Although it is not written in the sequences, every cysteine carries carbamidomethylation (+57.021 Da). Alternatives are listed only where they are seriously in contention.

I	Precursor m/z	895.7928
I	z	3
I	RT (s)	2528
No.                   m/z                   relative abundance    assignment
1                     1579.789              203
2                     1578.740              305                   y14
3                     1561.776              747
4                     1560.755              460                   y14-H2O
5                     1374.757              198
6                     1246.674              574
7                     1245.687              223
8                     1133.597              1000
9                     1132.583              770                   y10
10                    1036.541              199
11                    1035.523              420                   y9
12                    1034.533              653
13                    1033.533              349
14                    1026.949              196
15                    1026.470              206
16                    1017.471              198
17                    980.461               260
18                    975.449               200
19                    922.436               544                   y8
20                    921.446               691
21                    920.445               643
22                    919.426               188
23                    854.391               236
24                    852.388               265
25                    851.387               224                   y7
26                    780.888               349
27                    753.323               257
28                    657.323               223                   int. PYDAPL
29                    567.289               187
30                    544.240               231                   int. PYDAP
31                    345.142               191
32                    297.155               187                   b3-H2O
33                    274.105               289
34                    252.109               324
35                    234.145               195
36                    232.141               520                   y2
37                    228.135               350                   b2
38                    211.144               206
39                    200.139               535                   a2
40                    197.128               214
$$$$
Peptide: NLSLIQTSHIPYDAPLADFLEN[Deamidated]GR
Match probability: 90%
PTMs: deamidation on N22 | Calculated mass: 2684.3446 Da | Precursor mass error: +4.5 ppm | Matched intensity: 34% | Cleavages seen: 7 of 23 | Observed mass: 2684.357 Da | Residues the ladder does not order: N1-L2, S3-I10, P11-A14, D18-N22, G23-R24

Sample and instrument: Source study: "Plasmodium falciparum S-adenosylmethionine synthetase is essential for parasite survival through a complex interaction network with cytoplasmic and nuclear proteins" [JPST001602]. Sample conditions: organism: Plasmodium falciparum; strain: NF54; extract: streptavidin pull-down of biotinylated proteins; method: nanoLC-MS/MS Orbitrap Exploris 480 DDA positive mode. Protease used: trypsin. Fragmented by HCD.